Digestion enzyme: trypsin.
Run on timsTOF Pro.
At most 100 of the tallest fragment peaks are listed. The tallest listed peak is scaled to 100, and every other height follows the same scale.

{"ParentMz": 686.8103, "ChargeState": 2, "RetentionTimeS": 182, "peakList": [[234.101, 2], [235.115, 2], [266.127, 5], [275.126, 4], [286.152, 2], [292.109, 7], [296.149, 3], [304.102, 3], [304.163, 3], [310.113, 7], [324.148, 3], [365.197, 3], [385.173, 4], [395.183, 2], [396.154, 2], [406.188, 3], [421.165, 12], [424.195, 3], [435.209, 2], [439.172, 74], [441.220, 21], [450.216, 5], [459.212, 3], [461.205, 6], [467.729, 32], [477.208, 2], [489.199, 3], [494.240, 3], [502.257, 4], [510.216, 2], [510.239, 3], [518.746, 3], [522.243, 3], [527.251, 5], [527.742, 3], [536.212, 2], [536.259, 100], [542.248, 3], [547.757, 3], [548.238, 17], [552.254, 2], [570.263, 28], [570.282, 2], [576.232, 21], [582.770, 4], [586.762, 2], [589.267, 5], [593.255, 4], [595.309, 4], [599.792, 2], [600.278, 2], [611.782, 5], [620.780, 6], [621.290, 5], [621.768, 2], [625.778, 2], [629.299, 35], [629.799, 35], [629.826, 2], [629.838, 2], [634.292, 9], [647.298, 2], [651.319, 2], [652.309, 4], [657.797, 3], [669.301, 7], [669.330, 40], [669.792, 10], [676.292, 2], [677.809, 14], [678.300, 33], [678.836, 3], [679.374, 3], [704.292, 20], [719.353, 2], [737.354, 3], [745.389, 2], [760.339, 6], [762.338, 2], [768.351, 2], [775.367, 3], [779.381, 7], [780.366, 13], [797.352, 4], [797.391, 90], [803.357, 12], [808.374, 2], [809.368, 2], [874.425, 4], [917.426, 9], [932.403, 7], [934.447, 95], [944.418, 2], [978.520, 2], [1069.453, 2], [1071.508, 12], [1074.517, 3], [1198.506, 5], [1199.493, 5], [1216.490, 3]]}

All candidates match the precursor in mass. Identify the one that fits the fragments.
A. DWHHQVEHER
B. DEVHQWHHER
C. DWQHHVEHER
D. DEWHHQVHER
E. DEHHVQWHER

A, peptide DWHHQVEHER. Match counts for b and y ions: 17 for A, 6 for B, 12 for C, 6 for D and 6 for E.

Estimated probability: 0.99
Assignments:
m/z 266.127: int. HQ
m/z 275.126: int. HH
m/z 286.152: y(2)-H2O
m/z 296.149: int. WH-CO
m/z 304.163: y(2)
m/z 324.148: int. WH
m/z 396.154: int. EHE
m/z 421.165: b(3)-H2O
m/z 424.195: y(3)-NH3
m/z 439.172: b(3)
m/z 441.220: y(3)
m/z 459.212: y(7)-NH3++
m/z 461.205: int. WHH
m/z 467.729: y(7)++
m/z 527.251: y(8)-H2O++
m/z 527.742: y(8)-NH3++
m/z 536.259: y(8)++
m/z 548.238: a(4)
m/z 552.254: y(4)-H2O
m/z 570.263: y(4)
m/z 576.232: b(4)
m/z 589.267: int. WHHQ
m/z 620.780: y(9)-NH3++
m/z 629.299: y(9)++
m/z 629.799: y(9)++ isotope
m/z 651.319: y(5)-H2O
m/z 652.309: y(5)-NH3
m/z 669.330: y(5)
m/z 676.292: a(5)
m/z 677.809: precursor-H2O++
m/z 678.300: precursor-NH3++
m/z 704.292: b(5)
m/z 775.367: a(6)
m/z 779.381: y(6)-H2O
m/z 780.366: y(6)-NH3
m/z 797.391: y(6)
m/z 803.357: b(6)
m/z 917.426: y(7)-NH3
m/z 932.403: b(7)
m/z 934.447: y(7)
m/z 1069.453: b(8)
m/z 1071.508: y(8)
m/z 1198.506: b(9)